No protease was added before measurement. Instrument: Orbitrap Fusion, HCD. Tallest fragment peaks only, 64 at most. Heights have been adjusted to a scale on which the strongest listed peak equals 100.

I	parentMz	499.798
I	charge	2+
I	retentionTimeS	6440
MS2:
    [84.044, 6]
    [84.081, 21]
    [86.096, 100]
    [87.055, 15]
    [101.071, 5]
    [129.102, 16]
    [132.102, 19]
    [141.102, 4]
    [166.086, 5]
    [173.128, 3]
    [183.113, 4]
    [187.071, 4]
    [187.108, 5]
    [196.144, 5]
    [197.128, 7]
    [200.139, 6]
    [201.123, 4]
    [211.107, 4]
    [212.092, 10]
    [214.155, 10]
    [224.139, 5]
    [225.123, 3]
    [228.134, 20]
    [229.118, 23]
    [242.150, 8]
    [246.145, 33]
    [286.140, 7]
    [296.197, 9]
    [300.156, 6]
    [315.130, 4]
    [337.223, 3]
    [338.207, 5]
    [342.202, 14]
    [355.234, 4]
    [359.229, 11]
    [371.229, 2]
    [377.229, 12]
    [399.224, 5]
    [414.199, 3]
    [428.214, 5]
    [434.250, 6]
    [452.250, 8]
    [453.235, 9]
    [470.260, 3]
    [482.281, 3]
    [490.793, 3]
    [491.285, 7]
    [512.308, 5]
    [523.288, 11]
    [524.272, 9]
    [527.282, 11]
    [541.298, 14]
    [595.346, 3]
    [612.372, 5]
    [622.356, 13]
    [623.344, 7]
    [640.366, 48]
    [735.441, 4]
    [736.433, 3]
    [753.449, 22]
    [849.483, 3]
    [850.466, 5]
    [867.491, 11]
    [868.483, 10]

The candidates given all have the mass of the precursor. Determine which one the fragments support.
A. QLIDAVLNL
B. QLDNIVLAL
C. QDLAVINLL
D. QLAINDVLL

Answer: A
A count of matched b and y ions gives 10 for A, 3 for B, 6 for C and 3 for D.

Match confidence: very high, 99%
Ions assigned: 132.102 is y1, 246.145 is y2, 359.229 is y3, 242.150 is b2, 355.234 is b3, 470.260 is b4, 541.298 is b5, 640.366 is b6, 753.449 is b7, 867.491 is b8, 228.134 is y2-H2O, 229.118 is y2-NH3, 342.202 is y3-NH3, 512.308 is y5-NH3, 224.139 is b2-H2O, 225.123 is b2-NH3, 337.223 is b3-H2O, 338.207 is b3-NH3, 452.250 is b4-H2O, 453.235 is b4-NH3, 523.288 is b5-H2O, 524.272 is b5-NH3, 622.356 is b6-H2O, 623.344 is b6-NH3, 735.441 is b7-H2O, 849.483 is b8-H2O, 850.466 is b8-NH3, 101.071 is a1, 214.155 is a2, 612.372 is a6, 490.793 is prec-H2O²⁺, 491.285 is prec-NH3²⁺, 187.071 is int. DA, 286.140 is int. DAV, 300.156 is int. IDA, 399.224 is int. IDAV, 84.044 is imm Q-NH3, 86.096 is imm L/I, 87.055 is imm N